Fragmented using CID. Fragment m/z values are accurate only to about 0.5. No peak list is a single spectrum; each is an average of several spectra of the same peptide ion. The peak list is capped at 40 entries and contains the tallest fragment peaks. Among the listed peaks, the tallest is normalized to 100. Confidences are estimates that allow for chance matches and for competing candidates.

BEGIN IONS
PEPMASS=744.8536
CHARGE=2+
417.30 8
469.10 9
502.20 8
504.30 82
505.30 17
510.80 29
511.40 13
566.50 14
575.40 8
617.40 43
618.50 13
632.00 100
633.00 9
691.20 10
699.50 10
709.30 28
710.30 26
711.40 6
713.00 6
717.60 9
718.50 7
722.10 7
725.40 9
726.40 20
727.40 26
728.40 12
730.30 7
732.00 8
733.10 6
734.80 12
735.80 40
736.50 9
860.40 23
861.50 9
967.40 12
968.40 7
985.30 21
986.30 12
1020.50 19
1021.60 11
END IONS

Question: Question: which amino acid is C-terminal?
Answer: Arginine (R).

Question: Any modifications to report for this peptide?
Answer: Yes. Modification entry: cyclisation to pyroglutamate on Q1 and carbamidomethylation on C5.

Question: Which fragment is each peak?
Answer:
m/z 417.30: y3+ +LER
m/z 504.30: y4+ +S
m/z 617.40: y5+ +I
m/z 860.40: y7+ +DK
m/z 1020.50: y8+ +C[Carbamidomethyl]
m/z 510.80: y8++
m/z 575.40: y9++ +E
m/z 632.00: y10++ +L
m/z 469.10: b4+
m/z 985.30: b8+
m/z 967.40: b8-H2O+
m/z 735.80: parent-H2O++
m/z 505.30: y4+ 13C
m/z 618.50: y5+ 13C
m/z 861.50: y7+ 13C
m/z 986.30: b8+ 13C
m/z 1021.60: y8+ 13C

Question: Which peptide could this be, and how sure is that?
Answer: {"Q[Gln->pyro-Glu]DLEC[Carbamidomethyl]DKISLER": "almost certain, 99%"}